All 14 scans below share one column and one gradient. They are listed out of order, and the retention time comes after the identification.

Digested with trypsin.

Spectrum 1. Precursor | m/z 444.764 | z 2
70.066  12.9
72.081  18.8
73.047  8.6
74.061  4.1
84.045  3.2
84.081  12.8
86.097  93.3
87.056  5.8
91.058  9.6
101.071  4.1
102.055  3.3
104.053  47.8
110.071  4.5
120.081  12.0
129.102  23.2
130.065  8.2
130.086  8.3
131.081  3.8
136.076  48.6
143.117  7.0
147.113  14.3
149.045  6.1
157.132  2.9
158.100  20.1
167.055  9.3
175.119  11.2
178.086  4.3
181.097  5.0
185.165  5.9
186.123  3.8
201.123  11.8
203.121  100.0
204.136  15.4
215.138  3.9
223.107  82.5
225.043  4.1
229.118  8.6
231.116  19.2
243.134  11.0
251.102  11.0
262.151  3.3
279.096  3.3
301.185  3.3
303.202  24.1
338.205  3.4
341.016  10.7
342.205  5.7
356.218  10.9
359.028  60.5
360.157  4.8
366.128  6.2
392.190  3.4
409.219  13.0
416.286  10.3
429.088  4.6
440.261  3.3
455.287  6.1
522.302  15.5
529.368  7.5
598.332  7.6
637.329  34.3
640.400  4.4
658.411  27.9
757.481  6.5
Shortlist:
  MVELIVGK [firm, 99%]
Ion assignments: 147.113 [y1+], 204.136 [y2+], 303.202 [y3+], 416.286 [y4+], 529.368 [y5+], 658.411 [y6+], 757.481 [y7+], 231.116 [b2+], 360.157 [b3+], 129.102 [y1-H2O+], 130.086 [y1-NH3+], 186.123 [y2-H2O+], 640.400 [y6-H2O+], 203.121 [a2+], 201.123 [internal VE-CO], 215.138 [internal EL-CO], 229.118 [internal VE], 243.134 [internal EL], 338.205 [internal ELI-H2O], 356.218 [internal ELI], 455.287 [internal VELI], 72.081 [imm V], 84.045 [imm E-H2O], 84.081 [imm K-NH3], 86.097 [imm L/I], 102.055 [imm E], 104.053 [imm M]
RT: 40.3 min

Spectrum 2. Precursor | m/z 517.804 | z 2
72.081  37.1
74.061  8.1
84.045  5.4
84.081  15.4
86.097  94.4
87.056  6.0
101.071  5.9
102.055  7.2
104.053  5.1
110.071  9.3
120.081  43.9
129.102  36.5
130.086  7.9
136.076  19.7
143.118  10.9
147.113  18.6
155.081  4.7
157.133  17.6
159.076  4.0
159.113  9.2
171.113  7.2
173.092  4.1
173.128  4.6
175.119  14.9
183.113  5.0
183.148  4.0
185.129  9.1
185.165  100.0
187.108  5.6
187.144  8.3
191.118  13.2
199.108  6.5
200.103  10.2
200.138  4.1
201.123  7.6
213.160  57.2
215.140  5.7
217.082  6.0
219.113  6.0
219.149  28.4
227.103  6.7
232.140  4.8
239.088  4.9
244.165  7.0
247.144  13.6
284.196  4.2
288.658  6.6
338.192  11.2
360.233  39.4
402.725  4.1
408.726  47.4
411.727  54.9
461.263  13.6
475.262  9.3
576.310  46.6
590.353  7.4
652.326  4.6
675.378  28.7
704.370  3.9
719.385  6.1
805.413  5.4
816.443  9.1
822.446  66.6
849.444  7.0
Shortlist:
  LVFVTDKGR [firm, 99%]
Ion assignments: 175.119 [y1+], 232.140 [y2+], 475.262 [y4+], 576.310 [y5+], 288.658 [y5++], 338.192 [y6++], 822.446 [y7+], 411.727 [y7++], 461.263 [y8++], 213.160 [b2+], 675.378 [b6+], 805.413 [y7-NH3+], 402.725 [y7-H2O++], 185.165 [a2+], 173.128 [internal VT-CO], 183.113 [internal VT-H2O], 201.123 [internal VT], 217.082 [internal TD], 219.149 [internal VF-CO], 247.144 [internal VF], 72.081 [imm V], 74.061 [imm T], 84.081 [imm K-NH3], 86.097 [imm L/I], 120.081 [imm F]
RT: 26.6 min

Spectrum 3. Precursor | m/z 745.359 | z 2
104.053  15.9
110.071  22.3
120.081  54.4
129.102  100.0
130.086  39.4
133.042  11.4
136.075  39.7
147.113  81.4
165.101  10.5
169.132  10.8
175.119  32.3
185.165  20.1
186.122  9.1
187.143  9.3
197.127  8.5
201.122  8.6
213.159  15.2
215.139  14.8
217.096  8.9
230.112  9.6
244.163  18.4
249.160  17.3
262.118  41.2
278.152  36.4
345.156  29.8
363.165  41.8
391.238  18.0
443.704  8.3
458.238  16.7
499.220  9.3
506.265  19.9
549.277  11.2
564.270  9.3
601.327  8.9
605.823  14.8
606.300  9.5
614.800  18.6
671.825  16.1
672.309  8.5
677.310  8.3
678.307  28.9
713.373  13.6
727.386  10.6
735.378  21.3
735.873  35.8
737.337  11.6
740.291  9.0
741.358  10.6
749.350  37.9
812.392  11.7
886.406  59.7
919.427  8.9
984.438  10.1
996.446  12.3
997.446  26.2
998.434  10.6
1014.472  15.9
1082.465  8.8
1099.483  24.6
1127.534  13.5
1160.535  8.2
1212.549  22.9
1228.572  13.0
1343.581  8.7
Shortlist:
  FNTLQHAGDDLMK [firm, 99%]
Ion assignments: 147.113 [y1+], 278.152 [y2+], 391.238 [y3+], 506.265 [y4+], 678.307 [y6+], 749.350 [y7+], 886.406 [y8+], 443.704 [y8++], 1014.472 [y9+], 1127.534 [y10+], 564.270 [y10++], 614.800 [y11++], 671.825 [y12++], 262.118 [b2+], 363.165 [b3+], 741.358 [b6+], 812.392 [b7+], 984.438 [b9+], 1099.483 [b10+], 1212.549 [b11+], 1343.581 [b12+], 672.309 [b12++], 129.102 [y1-H2O+], 130.086 [y1-NH3+], 996.446 [y9-H2O+], 997.446 [y9-NH3+], 499.220 [y9-NH3++], 606.300 [y11-NH3++], 345.156 [b3-H2O+], 458.238 [b4-H2O+], 1082.465 [b10-NH3+], 713.373 [a6+], 187.143 [internal TL-CO], 197.127 [internal TL-H2O], 215.139 [internal TL], 104.053 [imm M], 110.071 [imm H], 120.081 [imm F]
RT: 34.3 min

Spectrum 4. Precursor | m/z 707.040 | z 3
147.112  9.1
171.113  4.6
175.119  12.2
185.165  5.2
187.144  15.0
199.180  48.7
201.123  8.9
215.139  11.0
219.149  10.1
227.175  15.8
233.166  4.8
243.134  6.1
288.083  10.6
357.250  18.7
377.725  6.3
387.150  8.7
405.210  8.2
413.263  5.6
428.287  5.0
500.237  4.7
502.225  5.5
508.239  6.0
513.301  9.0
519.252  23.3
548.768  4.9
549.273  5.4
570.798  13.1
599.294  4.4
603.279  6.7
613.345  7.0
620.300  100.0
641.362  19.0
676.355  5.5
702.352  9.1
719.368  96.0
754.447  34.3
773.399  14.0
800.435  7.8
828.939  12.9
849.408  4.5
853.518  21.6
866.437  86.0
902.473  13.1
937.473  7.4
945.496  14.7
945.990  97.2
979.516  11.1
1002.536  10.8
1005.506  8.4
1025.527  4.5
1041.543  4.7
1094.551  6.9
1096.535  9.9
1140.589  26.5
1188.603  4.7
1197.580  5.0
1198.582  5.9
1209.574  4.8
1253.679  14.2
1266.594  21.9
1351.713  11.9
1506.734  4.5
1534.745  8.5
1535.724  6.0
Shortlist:
  LGDKVQLVGDDLFVTNTER [firm, 99%]
Ion assignments: 175.119 [y1+], 405.210 [y3+], 519.252 [y4+], 620.300 [y5+], 719.368 [y6+], 866.437 [y7+], 979.516 [y8+], 1094.551 [y9+], 1209.574 [y10+], 1266.594 [y11+], 171.113 [b2+], 513.301 [b5+], 641.362 [b6+], 754.447 [b7+], 377.725 [b7++], 853.518 [b8+], 1140.589 [b11+], 570.798 [b11++], 1253.679 [b12+], 502.225 [y4-NH3+], 603.279 [y5-NH3+], 849.408 [y7-NH3+], 201.123 [internal VT], 288.083 [internal GDD], 387.150 [internal VGDD]
RT: 50.2 min

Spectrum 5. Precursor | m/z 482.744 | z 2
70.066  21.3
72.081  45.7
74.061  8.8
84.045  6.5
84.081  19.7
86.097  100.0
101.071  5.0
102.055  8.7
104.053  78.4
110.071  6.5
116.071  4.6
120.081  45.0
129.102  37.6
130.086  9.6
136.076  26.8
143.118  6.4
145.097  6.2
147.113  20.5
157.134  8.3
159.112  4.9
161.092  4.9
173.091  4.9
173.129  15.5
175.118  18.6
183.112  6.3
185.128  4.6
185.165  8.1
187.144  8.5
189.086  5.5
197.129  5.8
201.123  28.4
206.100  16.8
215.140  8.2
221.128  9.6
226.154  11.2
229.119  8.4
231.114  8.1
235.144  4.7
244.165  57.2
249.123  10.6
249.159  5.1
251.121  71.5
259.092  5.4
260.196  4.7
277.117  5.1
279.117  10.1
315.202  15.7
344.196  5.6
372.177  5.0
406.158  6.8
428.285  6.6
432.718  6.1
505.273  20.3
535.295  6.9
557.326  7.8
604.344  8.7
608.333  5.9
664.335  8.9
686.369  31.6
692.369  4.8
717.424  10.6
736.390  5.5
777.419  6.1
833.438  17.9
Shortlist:
  MFEEIAPK [firm, 99%]
Ion assignments: 147.113 [y1+], 244.165 [y2+], 315.202 [y3+], 428.285 [y4+], 557.326 [y5+], 686.369 [y6+], 833.438 [y7+], 279.117 [b2+], 129.102 [y1-H2O+], 130.086 [y1-NH3+], 226.154 [y2-H2O+], 251.121 [a2+], 157.134 [internal IA-CO], 185.128 [internal IA], 249.123 [internal FE-CO], 259.092 [internal EE], 277.117 [internal FE], 372.177 [internal EEI], 406.158 [internal FEE], 70.066 [imm P], 84.045 [imm E-H2O], 84.081 [imm K-NH3], 86.097 [imm L/I], 102.055 [imm E], 104.053 [imm M], 120.081 [imm F]
RT: 36.3 min

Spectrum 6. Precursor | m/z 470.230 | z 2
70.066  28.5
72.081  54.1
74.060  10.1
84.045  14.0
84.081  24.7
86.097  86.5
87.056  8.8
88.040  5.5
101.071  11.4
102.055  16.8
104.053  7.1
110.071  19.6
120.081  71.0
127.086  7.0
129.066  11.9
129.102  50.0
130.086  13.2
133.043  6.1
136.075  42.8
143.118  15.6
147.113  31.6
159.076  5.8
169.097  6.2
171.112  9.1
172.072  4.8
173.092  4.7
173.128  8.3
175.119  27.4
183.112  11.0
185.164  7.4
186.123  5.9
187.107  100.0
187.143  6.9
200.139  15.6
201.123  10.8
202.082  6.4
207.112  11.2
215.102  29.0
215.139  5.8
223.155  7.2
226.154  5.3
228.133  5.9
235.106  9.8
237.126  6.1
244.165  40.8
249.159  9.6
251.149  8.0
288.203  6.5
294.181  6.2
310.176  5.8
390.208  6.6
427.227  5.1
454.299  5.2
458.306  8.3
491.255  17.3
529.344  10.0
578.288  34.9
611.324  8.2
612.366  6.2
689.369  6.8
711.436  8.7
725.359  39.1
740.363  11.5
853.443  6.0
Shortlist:
  DVFSTTNR [firm, 98%]
Ion assignments: 175.119 [y1+], 390.208 [y3+], 491.255 [y4+], 578.288 [y5+], 725.359 [y6+], 215.102 [b2+], 237.126 [y4-H2O++], 88.040 [a1+], 187.107 [a2+], 72.081 [imm V], 74.060 [imm T], 87.056 [imm N], 120.081 [imm F]
RT: 27.8 min

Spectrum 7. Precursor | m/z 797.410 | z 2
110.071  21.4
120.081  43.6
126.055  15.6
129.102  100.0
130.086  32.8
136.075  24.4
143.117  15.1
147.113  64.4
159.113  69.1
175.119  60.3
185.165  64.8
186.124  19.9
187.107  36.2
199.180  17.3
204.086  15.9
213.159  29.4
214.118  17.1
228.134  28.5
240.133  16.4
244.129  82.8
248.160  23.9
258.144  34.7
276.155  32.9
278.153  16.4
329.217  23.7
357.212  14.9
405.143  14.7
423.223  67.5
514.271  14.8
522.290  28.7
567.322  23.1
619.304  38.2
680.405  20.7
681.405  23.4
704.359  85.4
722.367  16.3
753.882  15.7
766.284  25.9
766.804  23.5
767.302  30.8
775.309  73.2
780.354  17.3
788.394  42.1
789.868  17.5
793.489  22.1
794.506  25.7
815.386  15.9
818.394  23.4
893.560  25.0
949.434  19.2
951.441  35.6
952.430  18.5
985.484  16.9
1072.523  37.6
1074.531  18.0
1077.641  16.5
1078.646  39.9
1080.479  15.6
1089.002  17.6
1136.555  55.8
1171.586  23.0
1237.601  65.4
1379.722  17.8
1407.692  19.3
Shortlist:
  SVGLTGKNDAEVFEK [firm, 99%]
Ion assignments: 147.113 [y1+], 276.155 [y2+], 423.223 [y3+], 522.290 [y4+], 722.367 [y6+], 951.441 [y8+], 1136.555 [y10+], 1237.601 [y11+], 619.304 [y11++], 1407.692 [y13+], 704.359 [y13++], 753.882 [y14++], 187.107 [b2+], 244.129 [b3+], 357.212 [b4+], 1072.523 [b11+], 1171.586 [b12+], 129.102 [y1-H2O+], 130.086 [y1-NH3+], 258.144 [y2-H2O+], 159.113 [a2+], 329.217 [a4+], 788.394 [parent-H2O++], 186.124 [internal GK], 120.081 [imm F]
RT: 31.3 min

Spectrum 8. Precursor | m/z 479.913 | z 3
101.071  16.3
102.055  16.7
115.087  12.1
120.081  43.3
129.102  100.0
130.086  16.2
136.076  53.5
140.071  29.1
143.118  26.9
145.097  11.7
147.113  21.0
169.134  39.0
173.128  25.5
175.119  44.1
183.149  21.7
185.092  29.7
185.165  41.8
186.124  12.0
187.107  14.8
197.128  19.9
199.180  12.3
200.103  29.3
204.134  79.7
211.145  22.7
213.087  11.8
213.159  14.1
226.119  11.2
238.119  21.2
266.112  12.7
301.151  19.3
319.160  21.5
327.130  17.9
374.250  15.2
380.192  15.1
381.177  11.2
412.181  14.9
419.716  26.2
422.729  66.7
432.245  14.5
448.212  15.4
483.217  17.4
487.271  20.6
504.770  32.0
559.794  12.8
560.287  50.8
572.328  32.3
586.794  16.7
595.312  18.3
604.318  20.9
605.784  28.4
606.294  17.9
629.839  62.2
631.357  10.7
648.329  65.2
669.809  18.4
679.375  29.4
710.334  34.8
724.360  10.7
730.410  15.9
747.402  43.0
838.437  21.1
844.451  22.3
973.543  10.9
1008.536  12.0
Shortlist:
  ETAQAVKDYLDGK [firm, 99%]
Ion assignments: 147.113 [y1+], 204.134 [y2+], 319.160 [y3+], 432.245 [y4+], 595.312 [y5+], 710.334 [y6+], 838.437 [y7+], 419.716 [y7++], 1008.536 [y9+], 504.770 [y9++], 604.318 [y11++], 560.287 [b10++], 129.102 [y1-H2O+], 130.086 [y1-NH3+], 186.124 [y2-H2O+], 187.107 [y2-NH3+], 301.151 [y3-H2O+], 559.794 [y10-H2O++], 213.087 [b2-H2O+], 412.181 [b4-H2O+], 483.217 [b5-H2O+], 102.055 [a1+], 101.071 [imm Q], 136.076 [imm Y]
RT: 33.2 min

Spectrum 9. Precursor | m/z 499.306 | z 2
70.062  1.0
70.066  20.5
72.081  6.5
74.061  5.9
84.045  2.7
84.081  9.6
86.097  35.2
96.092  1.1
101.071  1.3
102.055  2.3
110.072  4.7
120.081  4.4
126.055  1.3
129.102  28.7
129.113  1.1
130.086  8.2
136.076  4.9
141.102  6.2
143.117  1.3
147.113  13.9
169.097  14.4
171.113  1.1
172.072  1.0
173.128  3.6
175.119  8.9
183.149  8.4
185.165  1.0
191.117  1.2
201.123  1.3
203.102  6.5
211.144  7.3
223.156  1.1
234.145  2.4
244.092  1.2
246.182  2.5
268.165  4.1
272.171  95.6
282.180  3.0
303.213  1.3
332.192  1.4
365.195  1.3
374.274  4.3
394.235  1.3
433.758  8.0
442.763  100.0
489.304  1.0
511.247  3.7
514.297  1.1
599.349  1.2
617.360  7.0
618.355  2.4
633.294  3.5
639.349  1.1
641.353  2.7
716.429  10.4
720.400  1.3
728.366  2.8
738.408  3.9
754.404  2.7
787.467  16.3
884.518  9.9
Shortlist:
  IPAVQDKVK [firm, 99%]
Ion assignments: 147.113 [y1+], 246.182 [y2+], 374.274 [y3+], 489.304 [y4+], 617.360 [y5+], 716.429 [y6+], 787.467 [y7+], 394.235 [y7++], 884.518 [y8+], 442.763 [y8++], 211.144 [b2+], 282.180 [b3+], 129.102 [y1-H2O+], 130.086 [y1-NH3+], 599.349 [y5-H2O+], 433.758 [y8-H2O++], 183.149 [a2+], 141.102 [internal PA-CO], 143.117 [internal AV-CO], 169.097 [internal PA], 171.113 [internal AV], 244.092 [internal QD], 268.165 [internal PAV], 511.247 [internal PAVQD], 639.349 [internal PAVQDK], 70.066 [imm P], 72.081 [imm V], 84.045 [imm Q-NH3], 84.081 [imm K-NH3], 86.097 [imm L/I], 101.071 [imm Q]
RT: 18.6 min

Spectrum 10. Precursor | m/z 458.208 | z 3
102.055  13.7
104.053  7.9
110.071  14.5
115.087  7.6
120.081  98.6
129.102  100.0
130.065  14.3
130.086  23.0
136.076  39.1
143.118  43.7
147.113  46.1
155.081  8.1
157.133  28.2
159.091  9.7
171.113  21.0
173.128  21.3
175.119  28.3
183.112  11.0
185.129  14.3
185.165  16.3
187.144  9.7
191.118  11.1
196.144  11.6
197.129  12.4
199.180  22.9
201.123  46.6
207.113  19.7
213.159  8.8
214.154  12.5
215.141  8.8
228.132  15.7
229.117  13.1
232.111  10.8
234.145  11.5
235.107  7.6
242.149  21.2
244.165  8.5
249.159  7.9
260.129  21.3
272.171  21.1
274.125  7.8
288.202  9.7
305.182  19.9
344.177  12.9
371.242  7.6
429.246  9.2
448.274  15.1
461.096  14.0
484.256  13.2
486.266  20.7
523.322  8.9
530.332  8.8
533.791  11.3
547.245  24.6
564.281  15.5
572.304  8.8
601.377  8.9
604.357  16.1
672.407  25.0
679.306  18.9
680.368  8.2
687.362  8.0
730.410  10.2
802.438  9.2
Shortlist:
  RM(ox)GWFDC(cam)VASK [firm, 99%]
Ion assignments: 147.113 [y1+], 234.145 [y2+], 305.182 [y3+], 564.281 [y5+], 679.306 [y6+], 547.245 [b4+], 274.125 [b4++], 129.102 [y1-H2O+], 130.086 [y1-NH3+], 104.053 [imm M], 120.081 [imm F], 159.091 [imm W]
RT: 33.6 min

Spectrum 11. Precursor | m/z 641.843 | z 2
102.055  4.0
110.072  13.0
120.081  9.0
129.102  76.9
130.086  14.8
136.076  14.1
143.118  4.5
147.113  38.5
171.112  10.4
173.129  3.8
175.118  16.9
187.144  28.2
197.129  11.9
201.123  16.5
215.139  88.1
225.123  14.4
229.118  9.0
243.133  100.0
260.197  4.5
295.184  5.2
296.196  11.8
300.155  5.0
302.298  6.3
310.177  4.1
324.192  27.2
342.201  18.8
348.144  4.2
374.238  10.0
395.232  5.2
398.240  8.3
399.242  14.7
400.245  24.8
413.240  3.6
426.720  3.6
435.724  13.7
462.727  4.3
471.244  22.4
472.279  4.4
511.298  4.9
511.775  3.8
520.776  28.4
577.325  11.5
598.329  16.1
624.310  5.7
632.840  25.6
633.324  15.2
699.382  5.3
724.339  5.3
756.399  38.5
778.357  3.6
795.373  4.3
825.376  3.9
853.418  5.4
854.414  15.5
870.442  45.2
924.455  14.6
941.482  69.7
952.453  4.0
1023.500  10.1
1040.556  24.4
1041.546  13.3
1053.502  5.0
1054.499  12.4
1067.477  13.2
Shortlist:
  ELVANGTSHNIK [firm, 99%]
Ion assignments: 147.113 [y1+], 260.197 [y2+], 374.238 [y3+], 511.298 [y4+], 598.329 [y5+], 699.382 [y6+], 756.399 [y7+], 870.442 [y8+], 435.724 [y8++], 941.482 [y9+], 471.244 [y9++], 1040.556 [y10+], 520.776 [y10++], 577.325 [y11++], 243.133 [b2+], 342.201 [b3+], 413.240 [b4+], 1023.500 [b10+], 129.102 [y1-H2O+], 130.086 [y1-NH3+], 853.418 [y8-NH3+], 426.720 [y8-H2O++], 924.455 [y9-NH3+], 462.727 [y9-NH3++], 511.775 [y10-H2O++], 225.123 [b2-H2O+], 324.192 [b3-H2O+], 395.232 [b4-H2O+], 102.055 [a1+], 215.139 [a2+], 632.840 [parent-H2O++], 633.324 [parent-NH3++], 143.118 [internal VA-CO], 171.112 [internal VA], 398.240 [internal LVAN], 110.072 [imm H]
RT: 17.4 min

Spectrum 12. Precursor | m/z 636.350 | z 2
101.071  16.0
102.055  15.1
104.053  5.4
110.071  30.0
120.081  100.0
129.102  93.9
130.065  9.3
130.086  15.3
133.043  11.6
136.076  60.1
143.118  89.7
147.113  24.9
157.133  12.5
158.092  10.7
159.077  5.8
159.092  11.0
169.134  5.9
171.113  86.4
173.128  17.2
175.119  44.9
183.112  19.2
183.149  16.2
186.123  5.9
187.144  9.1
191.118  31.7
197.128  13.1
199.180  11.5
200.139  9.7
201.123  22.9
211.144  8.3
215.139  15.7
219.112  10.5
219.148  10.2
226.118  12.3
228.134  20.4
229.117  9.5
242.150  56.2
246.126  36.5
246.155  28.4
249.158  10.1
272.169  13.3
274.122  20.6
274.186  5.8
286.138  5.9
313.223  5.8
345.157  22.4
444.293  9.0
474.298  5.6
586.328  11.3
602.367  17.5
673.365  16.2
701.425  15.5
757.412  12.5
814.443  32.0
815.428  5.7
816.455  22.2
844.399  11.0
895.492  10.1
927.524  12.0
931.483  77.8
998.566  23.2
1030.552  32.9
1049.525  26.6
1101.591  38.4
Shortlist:
  AVAVDDVQSLVR [firm, 99%]
Ion assignments: 175.119 [y1+], 274.186 [y2+], 474.298 [y4+], 602.367 [y5+], 701.425 [y6+], 816.455 [y7+], 931.483 [y8+], 1030.552 [y9+], 1101.591 [y10+], 171.113 [b2+], 242.150 [b3+], 158.092 [y1-NH3+], 143.118 [a2+], 286.138 [internal AVD], 101.071 [imm Q]
RT: 44.5 min

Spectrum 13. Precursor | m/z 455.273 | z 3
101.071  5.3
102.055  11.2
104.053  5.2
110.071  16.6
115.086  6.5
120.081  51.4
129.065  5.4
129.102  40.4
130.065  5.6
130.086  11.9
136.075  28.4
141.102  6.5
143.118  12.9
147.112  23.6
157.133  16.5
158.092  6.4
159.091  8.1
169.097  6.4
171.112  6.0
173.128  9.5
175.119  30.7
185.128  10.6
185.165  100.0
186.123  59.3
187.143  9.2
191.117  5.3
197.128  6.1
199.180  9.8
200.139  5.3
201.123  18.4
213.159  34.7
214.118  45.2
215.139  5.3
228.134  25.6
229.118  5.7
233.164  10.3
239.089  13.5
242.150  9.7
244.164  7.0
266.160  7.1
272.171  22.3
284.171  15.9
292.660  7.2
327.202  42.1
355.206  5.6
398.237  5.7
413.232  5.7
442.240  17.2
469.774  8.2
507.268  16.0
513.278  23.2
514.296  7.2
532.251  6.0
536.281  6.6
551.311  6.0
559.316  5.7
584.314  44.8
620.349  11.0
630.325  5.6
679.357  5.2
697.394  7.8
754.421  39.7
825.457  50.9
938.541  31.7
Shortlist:
  VLNVLAGIAASAHK [firm, 99%]
Ion assignments: 147.112 [y1+], 284.171 [y2+], 355.206 [y3+], 442.240 [y4+], 513.278 [y5+], 584.314 [y6+], 292.660 [y6++], 697.394 [y7+], 754.421 [y8+], 825.457 [y9+], 413.232 [y9++], 938.541 [y10+], 469.774 [y10++], 213.159 [b2+], 327.202 [b3+], 129.102 [y1-H2O+], 130.086 [y1-NH3+], 266.160 [y2-H2O+], 185.165 [a2+], 101.071 [internal AG-CO], 129.065 [internal AG], 143.118 [internal GI-CO], 157.133 [internal LA-CO], 171.112 [internal GI], 185.128 [internal LA], 186.123 [internal NV-CO], 200.139 [internal LN-CO], 214.118 [internal NV], 228.134 [internal LN], 242.150 [internal LAG], 398.237 [internal NVLA], 110.071 [imm H]
RT: 45.7 min

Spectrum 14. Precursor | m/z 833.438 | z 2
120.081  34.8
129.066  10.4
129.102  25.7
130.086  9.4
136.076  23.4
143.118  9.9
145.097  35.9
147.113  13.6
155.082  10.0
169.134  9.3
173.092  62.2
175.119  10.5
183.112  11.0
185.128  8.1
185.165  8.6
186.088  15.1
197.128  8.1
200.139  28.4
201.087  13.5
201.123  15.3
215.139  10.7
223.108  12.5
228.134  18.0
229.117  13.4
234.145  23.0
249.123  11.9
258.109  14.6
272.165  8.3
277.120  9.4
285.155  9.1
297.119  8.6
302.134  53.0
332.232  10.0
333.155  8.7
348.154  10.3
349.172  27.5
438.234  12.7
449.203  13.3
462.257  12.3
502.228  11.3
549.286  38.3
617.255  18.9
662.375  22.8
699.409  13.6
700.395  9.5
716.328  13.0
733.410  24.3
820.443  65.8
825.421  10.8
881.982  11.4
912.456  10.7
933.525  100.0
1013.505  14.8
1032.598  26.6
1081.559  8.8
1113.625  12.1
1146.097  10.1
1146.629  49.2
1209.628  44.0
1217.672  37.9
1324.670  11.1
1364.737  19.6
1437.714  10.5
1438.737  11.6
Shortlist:
  TAEFANVLSALSIDSK [firm, 99%]
Ion assignments: 147.113 [y1+], 234.145 [y2+], 349.172 [y3+], 462.257 [y4+], 549.286 [y5+], 662.375 [y6+], 733.410 [y7+], 820.443 [y8+], 933.525 [y9+], 1032.598 [y10+], 1146.629 [y11+], 1217.672 [y12+], 1364.737 [y13+], 173.092 [b2+], 302.134 [b3+], 449.203 [b4+], 129.102 [y1-H2O+], 130.086 [y1-NH3+], 155.082 [b2-H2O+], 502.228 [b5-H2O+], 617.255 [b6-NH3+], 716.328 [b7-NH3+], 145.097 [a2+], 183.112 [internal LS-H2O], 185.128 [internal AL], 186.088 [internal AN], 201.087 [internal AE], 201.123 [internal LS], 229.117 [internal ID], 249.123 [internal EF-CO], 277.120 [internal EF], 285.155 [internal ANV], 333.155 [internal FAN], 348.154 [internal AEF], 120.081 [imm F]
RT: 55.9 min